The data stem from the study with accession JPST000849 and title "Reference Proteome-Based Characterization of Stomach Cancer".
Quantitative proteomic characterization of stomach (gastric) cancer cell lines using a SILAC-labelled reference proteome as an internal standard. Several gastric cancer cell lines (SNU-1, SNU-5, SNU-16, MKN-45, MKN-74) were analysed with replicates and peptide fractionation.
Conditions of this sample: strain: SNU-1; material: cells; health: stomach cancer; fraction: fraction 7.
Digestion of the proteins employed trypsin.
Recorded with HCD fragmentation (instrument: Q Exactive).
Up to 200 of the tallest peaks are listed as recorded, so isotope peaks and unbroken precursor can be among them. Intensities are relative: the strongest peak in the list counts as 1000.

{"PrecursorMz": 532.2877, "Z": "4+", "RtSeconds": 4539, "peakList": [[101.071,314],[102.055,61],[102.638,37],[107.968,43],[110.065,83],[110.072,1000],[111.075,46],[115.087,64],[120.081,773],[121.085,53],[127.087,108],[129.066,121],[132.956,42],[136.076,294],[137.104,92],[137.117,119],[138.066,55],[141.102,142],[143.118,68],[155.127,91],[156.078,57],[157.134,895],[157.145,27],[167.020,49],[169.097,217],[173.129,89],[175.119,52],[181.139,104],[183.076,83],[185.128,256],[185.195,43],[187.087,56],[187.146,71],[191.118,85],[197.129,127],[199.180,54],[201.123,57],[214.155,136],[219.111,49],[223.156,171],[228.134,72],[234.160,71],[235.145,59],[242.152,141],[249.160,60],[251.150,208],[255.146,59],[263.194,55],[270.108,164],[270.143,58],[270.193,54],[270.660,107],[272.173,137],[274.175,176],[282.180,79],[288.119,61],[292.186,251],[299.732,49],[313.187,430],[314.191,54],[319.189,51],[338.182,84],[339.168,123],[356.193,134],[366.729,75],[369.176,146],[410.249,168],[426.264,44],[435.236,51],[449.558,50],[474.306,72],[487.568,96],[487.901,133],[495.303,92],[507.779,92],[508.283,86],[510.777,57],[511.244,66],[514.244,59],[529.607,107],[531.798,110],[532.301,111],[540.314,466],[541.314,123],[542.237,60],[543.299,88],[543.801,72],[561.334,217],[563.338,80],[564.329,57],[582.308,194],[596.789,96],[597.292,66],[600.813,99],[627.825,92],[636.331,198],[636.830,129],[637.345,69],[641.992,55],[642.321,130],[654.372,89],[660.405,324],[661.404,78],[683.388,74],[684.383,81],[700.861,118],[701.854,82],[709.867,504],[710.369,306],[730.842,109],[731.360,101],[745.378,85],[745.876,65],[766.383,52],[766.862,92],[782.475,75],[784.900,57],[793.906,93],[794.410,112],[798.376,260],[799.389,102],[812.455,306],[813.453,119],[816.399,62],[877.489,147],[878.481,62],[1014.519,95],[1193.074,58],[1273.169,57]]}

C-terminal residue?
Lysine, symbol K.

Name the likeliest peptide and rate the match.
AIQINPAFADAHSNLASIHK(+8.01)
Conf.: very strong, 99%

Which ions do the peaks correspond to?
imm. Q: 101.07
imm. H: 110.07
imm. H+i: 111.08
imm. F: 120.08
imm. F+i: 121.09
y1-18: 137.12
int. PA-28: 141.10
y1: 155.13
a2: 157.13
int. PA: 169.10
int. SI-28: 173.13
b2: 185.13
int. AF-28: 191.12
int. SI: 201.12
int. AF: 219.11
int. IH-28: 223.16
int. IN: 228.13
int. IH: 251.15
y2-18: 274.18
y2: 292.19
b3: 313.19
b3+i: 314.19
int. SIH: 338.18
int. QIN: 356.19
y9(2+): 507.78
y9(2+)+i: 508.28
y15(3+): 529.61
b5: 540.31
b5+i: 541.31
y10(2+): 543.30
y10(2+)+i: 543.80
y5: 563.34
y11(2+): 600.81
y12-17(2+): 627.83
y12(2+): 636.33
y12(2+)+i: 636.83
y13-18(2+): 700.86
y13(2+): 709.87
y13(2+)+i: 710.37
y14(2+): 745.38
y14(2+)+i: 745.88
y15-18(2+): 784.90
y15(2+): 793.91
y15(2+)+i: 794.41
y8: 877.49

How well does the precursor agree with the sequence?
Theory gives m/z 532.2863; the error is then +2.7 ppm.

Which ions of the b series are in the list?
b2, b3 and b5.

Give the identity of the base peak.
The peak at m/z 110.072 is the ion imm. H, which here means the immonium ion of histidine.

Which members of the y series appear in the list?
y1, y2, y5, y8, y9, y10, y11, y12, y13, y14 and y15.